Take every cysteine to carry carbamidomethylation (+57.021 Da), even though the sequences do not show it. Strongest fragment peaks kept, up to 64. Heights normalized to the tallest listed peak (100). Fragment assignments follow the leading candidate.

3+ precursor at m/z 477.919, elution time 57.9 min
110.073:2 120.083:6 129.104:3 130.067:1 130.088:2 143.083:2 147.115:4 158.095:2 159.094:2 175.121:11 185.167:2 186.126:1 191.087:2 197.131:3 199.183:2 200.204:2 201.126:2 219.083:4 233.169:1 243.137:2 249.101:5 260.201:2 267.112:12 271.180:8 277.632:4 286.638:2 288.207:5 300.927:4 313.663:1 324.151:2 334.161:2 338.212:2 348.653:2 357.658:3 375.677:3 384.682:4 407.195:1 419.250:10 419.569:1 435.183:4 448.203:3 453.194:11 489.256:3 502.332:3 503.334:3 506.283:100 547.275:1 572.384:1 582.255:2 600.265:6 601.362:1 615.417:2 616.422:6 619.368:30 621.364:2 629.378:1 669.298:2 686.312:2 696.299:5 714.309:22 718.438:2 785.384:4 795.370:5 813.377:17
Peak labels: 110.073: imm H, 120.083: imm F, 158.095: y1-NH3, 159.094: imm W, 175.121: y1, 191.087: internal-SM-CO, 201.126: internal-IS, 219.083: internal-SM, 249.101: b2-H2O, 267.112: b2, 271.180: y2-NH3, 288.207: y2, 324.151: internal-HW, 334.161: internal-WF, 348.653: b5-H2O(2+), 357.658: b5(2+), 407.195: b6(2+), 419.250: y3, 435.183: b3-H2O, 448.203: internal-WFN, 453.194: b3, 489.256: y4-NH3, 506.283: y4, 547.275: internal-WFNV, 582.255: b4-H2O, 600.265: b4, 601.362: y5-H2O, 619.368: y5, 686.312: a5, 696.299: b5-H2O, 714.309: b5, 718.438: y6, 785.384: a6, 795.370: b6-H2O, 813.377: b6
Leading candidate: EHWFNVISMIR, 99%
Modifications: none | Formula: C66H98N18O16S | Monoisotopic mass: 1430.7129 Da | Bonds covered: 9 of 10 | Protein: DUF402 family protein (BTBSAS_260002, A0A1D2KWV4) | Location: 68-78 | Neutral mass: 1430.735 Da

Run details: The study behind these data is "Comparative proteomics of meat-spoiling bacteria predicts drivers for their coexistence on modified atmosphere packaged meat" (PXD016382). Experimental condition: material: bacterial cells; medium: meat simulation medium; time: exponential growth phase. The sample was digested using trypsin. Fragmentation: HCD; instrument: Q Exactive HF-X.